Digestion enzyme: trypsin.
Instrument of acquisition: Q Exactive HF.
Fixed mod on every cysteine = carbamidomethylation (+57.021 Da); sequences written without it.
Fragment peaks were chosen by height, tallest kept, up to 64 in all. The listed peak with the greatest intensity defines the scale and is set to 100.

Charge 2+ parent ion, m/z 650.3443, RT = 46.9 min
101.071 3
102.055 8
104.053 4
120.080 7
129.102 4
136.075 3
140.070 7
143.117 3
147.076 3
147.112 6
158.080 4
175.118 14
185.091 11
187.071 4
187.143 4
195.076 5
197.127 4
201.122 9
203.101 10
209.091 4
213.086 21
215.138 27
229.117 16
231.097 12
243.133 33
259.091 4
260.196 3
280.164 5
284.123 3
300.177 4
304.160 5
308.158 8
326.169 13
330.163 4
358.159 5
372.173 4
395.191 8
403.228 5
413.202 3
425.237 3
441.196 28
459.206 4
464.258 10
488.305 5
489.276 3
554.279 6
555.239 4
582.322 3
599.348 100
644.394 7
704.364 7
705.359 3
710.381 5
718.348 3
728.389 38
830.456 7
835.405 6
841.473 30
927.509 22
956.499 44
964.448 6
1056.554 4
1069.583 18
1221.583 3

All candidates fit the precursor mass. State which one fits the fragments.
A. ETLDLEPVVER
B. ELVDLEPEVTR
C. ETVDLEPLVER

It's A: ETLDLEPVVER.

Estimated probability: 99%
Assigned peaks: 102.055 = a1, 175.118 = y1, 187.143 = internal-TL-CO, 197.127 = internal-PV, 201.122 = internal-LD-CO, 203.101 = a2, 213.086 = b2-H2O, 215.138 = internal-TL, 229.117 = internal-LD, 231.097 = b2, 243.133 = internal-LE, 300.177 = y5++, 304.160 = y2, 326.169 = b3-H2O, 330.163 = internal-TLD, 358.159 = internal-DLE, 403.228 = y3, 425.237 = internal-EPVV, 441.196 = b4-H2O, 459.206 = b4, 554.279 = b5-H2O, 582.322 = y5-NH3, 599.348 = y5, 710.381 = y6-H2O, 728.389 = y6, 841.473 = y7, 956.499 = y8, 1069.583 = y9